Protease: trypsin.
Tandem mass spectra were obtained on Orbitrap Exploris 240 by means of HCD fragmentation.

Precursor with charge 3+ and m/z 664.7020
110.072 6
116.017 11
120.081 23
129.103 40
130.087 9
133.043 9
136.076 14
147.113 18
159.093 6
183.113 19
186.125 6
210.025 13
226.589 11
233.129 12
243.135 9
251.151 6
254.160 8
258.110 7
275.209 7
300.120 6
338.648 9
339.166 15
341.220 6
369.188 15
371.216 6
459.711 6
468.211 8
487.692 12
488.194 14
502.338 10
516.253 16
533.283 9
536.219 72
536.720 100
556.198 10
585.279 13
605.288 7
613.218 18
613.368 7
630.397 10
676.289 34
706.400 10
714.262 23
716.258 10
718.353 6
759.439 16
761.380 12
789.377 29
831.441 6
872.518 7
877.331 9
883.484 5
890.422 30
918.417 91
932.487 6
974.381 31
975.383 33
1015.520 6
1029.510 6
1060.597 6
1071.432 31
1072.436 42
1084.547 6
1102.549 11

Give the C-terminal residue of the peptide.
Lysine (K)

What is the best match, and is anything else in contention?
[Gln->pyro-Glu]-QVQEIHLTTSLEQGGIKK
ID confidence: 0.99

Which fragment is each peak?
m/z 147.113: y1
m/z 275.209: y2
m/z 502.338: y5
m/z 630.397: y6
m/z 759.439: y7
m/z 872.518: y8
m/z 1060.597: y10
m/z 706.400: y13^2
m/z 339.166: b3
m/z 468.211: b4
m/z 718.353: b6
m/z 831.441: b7
m/z 932.487: b8
m/z 129.103: y1-18
m/z 130.087: y1-17
m/z 613.368: y6-17
m/z 371.216: y7-18^2
m/z 1015.520: b9-18
m/z 1102.549: b10-18
m/z 183.113: a2
m/z 110.072: immonium H

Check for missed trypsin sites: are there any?
The number of missed sites is 1: after K17.

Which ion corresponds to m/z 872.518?
m/z 872.518 is assigned as y8, that is, the last 8 residues (LEQGGIKK), charge 1+.

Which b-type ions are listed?
b3, b4, b6, b7 and b8.

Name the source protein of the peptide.
(thale cress) hypothetical protein (AT9943_LOCUS11870, A0A7G2ES73), residues 362 to 379; the same sequence is also encoded elsewhere (other genes: 1).